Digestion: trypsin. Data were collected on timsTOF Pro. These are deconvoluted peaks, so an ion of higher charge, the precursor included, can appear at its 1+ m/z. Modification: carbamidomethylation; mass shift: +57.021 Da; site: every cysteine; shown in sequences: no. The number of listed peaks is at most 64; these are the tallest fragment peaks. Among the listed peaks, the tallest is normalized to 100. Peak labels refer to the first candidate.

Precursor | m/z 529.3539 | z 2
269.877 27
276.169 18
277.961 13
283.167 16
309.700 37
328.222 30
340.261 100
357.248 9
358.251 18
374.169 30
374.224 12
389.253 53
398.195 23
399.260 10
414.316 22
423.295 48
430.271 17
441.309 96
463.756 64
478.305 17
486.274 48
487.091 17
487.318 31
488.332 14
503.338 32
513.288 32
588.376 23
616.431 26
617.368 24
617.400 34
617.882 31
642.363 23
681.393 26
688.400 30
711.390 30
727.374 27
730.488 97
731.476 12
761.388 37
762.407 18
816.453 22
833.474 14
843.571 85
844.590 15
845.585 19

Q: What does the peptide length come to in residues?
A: Number of residues: 9.

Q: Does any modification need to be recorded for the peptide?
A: None to report.

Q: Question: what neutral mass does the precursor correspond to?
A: M = (m/z − 1.00728) × 2 = 1056.693 Da.

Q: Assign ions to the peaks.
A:
| m/z | ion |
|---|---|
| 357.248 | y(3) +KPL |
| 617.400 | y(5) +LF |
| 730.488 | y(6) +I |
| 843.571 | y(7) +L |
| 328.222 | b(3) +TLL |
| 441.309 | b(4) +I |
| 423.295 | b(4)-H2O |
| 340.261 | int. LLI |
| 389.253 | int. LFK |

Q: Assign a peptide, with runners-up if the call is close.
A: TLLILFKPL
Confidence: 0.95

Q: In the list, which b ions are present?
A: b3 and b4.

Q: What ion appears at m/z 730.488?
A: The peak at m/z 730.488 is the ion y(6), which here means the last 6 residues (ILFKPL), charge 1+.

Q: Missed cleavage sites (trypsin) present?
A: None.